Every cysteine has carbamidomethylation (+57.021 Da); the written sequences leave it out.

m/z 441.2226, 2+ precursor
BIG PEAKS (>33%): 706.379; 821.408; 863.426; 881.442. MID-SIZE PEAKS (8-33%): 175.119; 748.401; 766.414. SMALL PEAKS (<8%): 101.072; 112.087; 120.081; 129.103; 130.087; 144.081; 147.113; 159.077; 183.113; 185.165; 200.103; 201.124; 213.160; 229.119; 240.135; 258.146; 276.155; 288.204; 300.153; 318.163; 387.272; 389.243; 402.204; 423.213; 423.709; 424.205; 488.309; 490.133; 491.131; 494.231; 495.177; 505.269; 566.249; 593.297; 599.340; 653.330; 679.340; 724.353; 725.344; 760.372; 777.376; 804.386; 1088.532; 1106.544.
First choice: DLVEVLR + a calcium ion in place of two protons (+37.947 Da) (site open) - 90%
Protein match: Biotin carboxylase (SMACR_09567, A0A8S8ZG96)
Organism: Sordaria macrospora
Neutral mass: 880.431 Da
Fragment assignments:
mz,ion
175.12,y1
288.20,y2
387.27,y3
653.33,y5
766.41,y6
229.12,b2
495.18,b4
318.16,y5-H2O++
748.40,y6-H2O
201.12,a2
881.44,precursor
112.09,immonium R-NH3

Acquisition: Sample from Sordaria macrospora. Sample conditions: material: mycelium; medium: Sordaria Westergaard's medium with 50 nM biotin and 40 mg/L arginine; time: 4 days growth; treatment: biotin boost 10 µM, 30 min; extract: biotin affinity purification (Strep-Tactin). Enzyme used for proteolysis: trypsin. Instrument | Q Exactive HF. Fragment peaks have been charge-reduced to 1+ wherever their charge could be determined.